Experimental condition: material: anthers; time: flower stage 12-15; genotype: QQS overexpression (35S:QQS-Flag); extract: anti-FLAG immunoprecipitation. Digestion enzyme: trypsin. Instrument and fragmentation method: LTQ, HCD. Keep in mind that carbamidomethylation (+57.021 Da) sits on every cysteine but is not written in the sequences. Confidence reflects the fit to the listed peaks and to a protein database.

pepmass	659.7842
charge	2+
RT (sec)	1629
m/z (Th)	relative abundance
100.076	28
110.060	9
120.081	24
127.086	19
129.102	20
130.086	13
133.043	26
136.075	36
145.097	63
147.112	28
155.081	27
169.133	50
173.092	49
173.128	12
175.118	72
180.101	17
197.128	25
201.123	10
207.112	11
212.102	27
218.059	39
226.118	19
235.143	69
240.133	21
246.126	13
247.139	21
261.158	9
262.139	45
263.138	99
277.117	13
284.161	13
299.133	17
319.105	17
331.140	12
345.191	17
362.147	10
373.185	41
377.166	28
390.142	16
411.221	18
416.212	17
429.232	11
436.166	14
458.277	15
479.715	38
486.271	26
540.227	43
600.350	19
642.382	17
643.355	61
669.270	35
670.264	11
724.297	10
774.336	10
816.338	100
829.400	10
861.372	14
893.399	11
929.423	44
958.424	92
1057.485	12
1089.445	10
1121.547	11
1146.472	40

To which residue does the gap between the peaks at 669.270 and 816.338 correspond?
Subtraction gives 147.068, which matches the residue mass of phenylalanine (F) (147.068).

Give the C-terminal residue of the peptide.
Lysine (K).

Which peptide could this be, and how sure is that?
ATGCIFEYDDK, 99%

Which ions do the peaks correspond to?
816.338: y6, 145.097: a2, 173.092: b2, 262.139: y2, 929.423: y7, 540.227: y4, 1146.472: y9, 136.075: imm. Y, 669.270: y5, 377.166: y3, 147.112: y1, 212.102: b3-18, 155.081: b2-18, 133.043: imm. C(cam), 120.081: imm. F, 129.102: y1-18, 319.105: int TGC, 390.142: b4, 130.086: y1-17, 331.140: int GCI, 362.147: a4, 1089.445: y8

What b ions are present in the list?
b2 and b4.

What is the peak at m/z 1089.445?
The signal at m/z 1089.445 corresponds to y8, namely the last 8 residues (CIFEYDDK), charge 1+.

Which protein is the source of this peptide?
Trifunctional UDP-glucose 4,6-dehydratase/UDP-4-keto-6-deoxy-D-glucose 3,5-epimerase/UDP-4-keto-L-rhamnose-reductase RHM1 (RHM1, Q9SYM5), residues 484 to 494.